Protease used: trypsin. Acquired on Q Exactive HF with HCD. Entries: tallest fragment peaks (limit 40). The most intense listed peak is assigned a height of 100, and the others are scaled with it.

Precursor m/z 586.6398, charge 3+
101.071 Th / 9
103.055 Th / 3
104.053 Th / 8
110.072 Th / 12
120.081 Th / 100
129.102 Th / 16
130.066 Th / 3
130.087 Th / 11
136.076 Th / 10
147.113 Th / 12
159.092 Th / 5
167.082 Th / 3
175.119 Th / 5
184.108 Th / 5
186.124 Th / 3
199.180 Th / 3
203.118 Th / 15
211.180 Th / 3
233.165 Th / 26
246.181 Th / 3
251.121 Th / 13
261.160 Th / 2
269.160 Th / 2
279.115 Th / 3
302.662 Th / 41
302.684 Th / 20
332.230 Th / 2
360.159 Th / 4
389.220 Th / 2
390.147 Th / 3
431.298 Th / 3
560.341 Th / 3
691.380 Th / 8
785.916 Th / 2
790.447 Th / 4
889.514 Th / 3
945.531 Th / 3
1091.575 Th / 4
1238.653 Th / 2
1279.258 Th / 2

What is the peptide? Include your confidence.
FIQMFSDVVMEVGKK
Probability correct: 0.99
Could also be: nothing close

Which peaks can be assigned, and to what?
Q immonium	101.071
M immonium	104.053
F immonium	120.081
y(1)-H2O	129.102
y(1)-NH3	130.087
y(1)	147.113
int. GK	186.124
a(2)	233.165
int. MF-CO	251.121
b(2)	261.160
int. MF	279.115
y(3)	332.230
int. VME	360.159
b(3)	389.220
y(4)	431.298
y(5)	560.341
y(6)	691.380
y(7)	790.447
y(8)	889.514
y(10)	1091.575
y(11)	1238.653